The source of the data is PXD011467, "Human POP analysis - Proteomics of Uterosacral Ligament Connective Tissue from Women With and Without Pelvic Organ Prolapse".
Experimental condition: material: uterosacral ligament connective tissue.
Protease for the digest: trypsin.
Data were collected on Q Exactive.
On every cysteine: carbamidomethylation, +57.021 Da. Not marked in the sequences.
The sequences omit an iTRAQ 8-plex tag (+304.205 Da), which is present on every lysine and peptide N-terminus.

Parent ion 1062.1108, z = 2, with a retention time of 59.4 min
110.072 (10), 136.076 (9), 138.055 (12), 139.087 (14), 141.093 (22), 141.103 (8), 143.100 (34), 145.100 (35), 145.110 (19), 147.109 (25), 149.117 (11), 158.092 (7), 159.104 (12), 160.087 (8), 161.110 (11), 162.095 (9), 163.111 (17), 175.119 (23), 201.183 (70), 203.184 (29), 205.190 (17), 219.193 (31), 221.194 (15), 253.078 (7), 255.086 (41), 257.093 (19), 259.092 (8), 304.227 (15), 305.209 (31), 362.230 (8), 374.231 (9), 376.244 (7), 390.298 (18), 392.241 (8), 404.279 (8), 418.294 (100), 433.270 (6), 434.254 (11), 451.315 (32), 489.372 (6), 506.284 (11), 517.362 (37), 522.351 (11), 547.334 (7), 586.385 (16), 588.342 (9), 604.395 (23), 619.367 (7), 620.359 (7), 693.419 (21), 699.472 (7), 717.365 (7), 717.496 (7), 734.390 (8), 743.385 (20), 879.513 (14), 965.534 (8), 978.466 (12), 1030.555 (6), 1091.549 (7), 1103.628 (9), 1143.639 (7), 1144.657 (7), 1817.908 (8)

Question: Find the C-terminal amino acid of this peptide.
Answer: Lysine, K.

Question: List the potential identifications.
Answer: LVSIGAEEIVDGNAK
Conf.: confident
Runners-up: -

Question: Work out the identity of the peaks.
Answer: 418.294: b1, 517.362: b2, 451.315: y1, 305.209: whole tag, 604.395: b3, 693.419: y4, 390.298: a1, 586.385: b3-18, 522.351: y2, 1103.628: b8, 699.472: b4-18, 619.367: y3-17, 489.372: a2